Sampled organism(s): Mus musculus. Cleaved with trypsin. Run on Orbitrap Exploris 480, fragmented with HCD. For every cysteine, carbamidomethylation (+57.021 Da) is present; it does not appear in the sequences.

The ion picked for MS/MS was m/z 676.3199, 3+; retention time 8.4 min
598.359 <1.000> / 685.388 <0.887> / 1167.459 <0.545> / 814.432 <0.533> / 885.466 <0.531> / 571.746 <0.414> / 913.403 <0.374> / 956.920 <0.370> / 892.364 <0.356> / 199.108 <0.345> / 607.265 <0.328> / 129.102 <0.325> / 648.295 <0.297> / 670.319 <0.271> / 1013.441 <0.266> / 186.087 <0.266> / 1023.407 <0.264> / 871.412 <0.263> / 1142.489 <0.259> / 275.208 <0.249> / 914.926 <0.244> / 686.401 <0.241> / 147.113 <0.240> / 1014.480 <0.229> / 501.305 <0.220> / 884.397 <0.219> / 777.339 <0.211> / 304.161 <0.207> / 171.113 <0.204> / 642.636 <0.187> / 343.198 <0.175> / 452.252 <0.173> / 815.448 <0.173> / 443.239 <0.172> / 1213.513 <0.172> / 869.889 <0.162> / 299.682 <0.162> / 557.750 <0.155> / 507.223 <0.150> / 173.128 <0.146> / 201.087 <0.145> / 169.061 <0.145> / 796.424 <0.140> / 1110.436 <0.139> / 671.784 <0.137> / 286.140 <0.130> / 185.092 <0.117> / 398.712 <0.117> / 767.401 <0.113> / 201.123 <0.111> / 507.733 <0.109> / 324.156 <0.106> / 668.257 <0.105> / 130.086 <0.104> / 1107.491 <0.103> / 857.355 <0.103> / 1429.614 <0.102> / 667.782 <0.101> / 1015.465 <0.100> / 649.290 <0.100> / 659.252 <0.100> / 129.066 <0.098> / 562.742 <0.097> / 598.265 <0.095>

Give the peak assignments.
147.113	y(1)
275.208	y(2)
501.305	y(4)
598.359	y(5)
299.682	y(5)²⁺
685.388	y(6)
343.198	y(6)²⁺
814.432	y(7)
885.466	y(8)
443.239	y(8)²⁺
871.412	y(15)²⁺
914.926	y(16)²⁺
642.636	y(17)³⁺
199.108	b(2)
286.140	b(3)
884.397	b(8)
1013.441	b(9)
507.223	b(9)²⁺
1142.489	b(10)
571.746	b(10)²⁺
1213.513	b(11)
607.265	b(11)²⁺
671.784	b(12)²⁺
1429.614	b(13)
129.102	y(1)-H2O
130.086	y(1)-NH3
796.424	y(7)-H2O
398.712	y(7)-H2O²⁺
562.742	b(10)-H2O²⁺
598.265	b(11)-H2O²⁺
171.113	a(2)
670.319	parent-H2O³⁺
185.092	internal-PS
201.087	internal-EA
324.156	internal-PPE
452.252	internal-PPEK

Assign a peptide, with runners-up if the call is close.
TPSPKEEDEEAESPPEKK (prob. 99%)